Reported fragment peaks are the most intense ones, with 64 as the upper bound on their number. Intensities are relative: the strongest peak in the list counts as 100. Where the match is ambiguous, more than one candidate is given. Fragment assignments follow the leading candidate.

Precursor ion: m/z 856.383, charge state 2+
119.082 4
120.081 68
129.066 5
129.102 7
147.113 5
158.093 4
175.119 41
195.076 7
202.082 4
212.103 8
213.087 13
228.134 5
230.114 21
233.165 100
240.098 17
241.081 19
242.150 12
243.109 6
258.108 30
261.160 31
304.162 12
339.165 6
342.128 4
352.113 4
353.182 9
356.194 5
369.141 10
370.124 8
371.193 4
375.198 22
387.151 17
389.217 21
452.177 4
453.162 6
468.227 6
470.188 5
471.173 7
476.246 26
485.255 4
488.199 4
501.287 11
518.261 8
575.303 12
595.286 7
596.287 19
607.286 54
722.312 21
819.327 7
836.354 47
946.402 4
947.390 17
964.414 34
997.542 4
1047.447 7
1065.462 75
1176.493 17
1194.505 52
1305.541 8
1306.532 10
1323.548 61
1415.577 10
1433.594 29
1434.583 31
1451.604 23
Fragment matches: y1 +R (175.12); y2 +E (304.16); y3 +A (375.20); y4 +T (476.25); y5 +M (607.29); y6 +D (722.31); y7 +N (836.35); y8 +Q (964.41); y9 +T (1065.46); y10 +E (1194.51); y11 +E (1323.55); y12 +Q (1451.60); b2 +FI (261.16); b3 +Q (389.22); b4 +E (518.26); y1-NH3 (158.09); y7-NH3 (819.33); y8-H2O (946.40); y8-NH3 (947.39); y9-H2O (1047.45); y10-H2O (1176.49); y11-H2O (1305.54); y11-NH3 (1306.53); y12-H2O (1433.59); y12-NH3 (1434.58); a2 (233.17); int TQ-H2O (212.10); int TQ (230.11); int QE-H2O (240.10); int IQ (242.15); int QN (243.11); int QE (258.11); int IQE-H2O (353.18); int QEE-H2O (369.14); int IQE (371.19); int QEE (387.15); int QEET (488.20); F immonium (120.08)
Top candidate: FIQEETQNDMTAER (99%)
Modifications: none; Elemental formula: C70H110N20O28S; Monoisotopic mass: 1710.7519 Da; Matched intensity: 83%; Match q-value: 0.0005; Neutral mass: 1710.751 Da

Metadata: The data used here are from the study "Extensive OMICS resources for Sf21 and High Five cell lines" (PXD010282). The study covers Spodoptera frugiperda and Trichoplusia ni. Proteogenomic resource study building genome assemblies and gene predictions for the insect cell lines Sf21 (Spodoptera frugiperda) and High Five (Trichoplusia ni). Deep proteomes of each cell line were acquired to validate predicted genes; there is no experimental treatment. Recorded for this sample: strain: Sf21; material: cells; extract: tryptic peptides, high pH reversed-phase prefractionated; method: MaxQuant Andromeda peak list, HCD FTMS. Protein cleavage by trypsin. Peaks come from MaxQuant's processed lists, in which most multiply charged fragments are given as 1+.